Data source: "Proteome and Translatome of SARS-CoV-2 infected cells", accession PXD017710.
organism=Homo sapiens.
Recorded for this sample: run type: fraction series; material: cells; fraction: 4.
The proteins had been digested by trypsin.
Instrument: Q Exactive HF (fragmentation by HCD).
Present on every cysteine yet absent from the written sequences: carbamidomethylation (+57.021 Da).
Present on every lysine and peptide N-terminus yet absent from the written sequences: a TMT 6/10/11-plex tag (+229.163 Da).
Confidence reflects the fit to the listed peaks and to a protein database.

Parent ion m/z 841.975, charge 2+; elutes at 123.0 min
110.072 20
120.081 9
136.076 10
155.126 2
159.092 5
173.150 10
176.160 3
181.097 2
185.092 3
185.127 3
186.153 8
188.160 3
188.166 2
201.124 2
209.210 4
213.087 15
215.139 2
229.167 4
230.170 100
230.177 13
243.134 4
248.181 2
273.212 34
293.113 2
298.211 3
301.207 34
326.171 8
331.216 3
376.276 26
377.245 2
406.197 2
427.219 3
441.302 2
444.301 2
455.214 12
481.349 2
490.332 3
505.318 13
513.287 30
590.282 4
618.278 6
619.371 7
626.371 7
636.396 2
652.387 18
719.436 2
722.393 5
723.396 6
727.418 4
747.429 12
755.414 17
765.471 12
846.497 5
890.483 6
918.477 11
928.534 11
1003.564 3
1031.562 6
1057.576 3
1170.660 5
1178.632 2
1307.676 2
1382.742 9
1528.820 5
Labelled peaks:
| m/z | ion |
|---|---|
| 376.276 | y1 |
| 505.318 | y2 |
| 652.387 | y3 |
| 765.471 | y4 |
| 928.534 | y5 |
| 1057.576 | y6 |
| 1170.660 | y7 |
| 1382.742 | y9 |
| 301.207 | b1 |
| 513.287 | b3 |
| 626.371 | b4 |
| 755.414 | b5 |
| 918.477 | b6 |
| 1031.562 | b7 |
| 1178.632 | b8 |
| 1307.676 | b9 |
| 273.212 | a1 |
| 727.418 | a5 |
| 890.483 | a6 |
| 1003.564 | a7 |
| 185.092 | internal-PD-CO |
| 213.087 | internal-PD |
| 215.139 | internal-LE-CO |
| 243.134 | internal-LE |
| 293.113 | internal-EY |
| 326.171 | internal-PDL |
| 406.197 | internal-LEY |
| 455.214 | internal-PDLE |
| 618.278 | internal-PDLEY |
| 120.081 | imm F |
| 136.076 | imm Y |
| 230.170 | tag ion |
Best hit: APDLEYLFEK
Match probability: 99%
Not ruled out: -
Modified residues: only the fixed ones
Molecular formula: C74[13C]8H125N13[15N]2O22
Monoisotopic mass: 1681.9333 Da
Cleavages seen: 8 of 9
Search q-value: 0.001
Source protein: Succinate dehydrogenase assembly factor 2, mitochondrial (SDHAF2, Q9NX18)
Location: 155-164
Order not fixed by the main ion series: P2-D3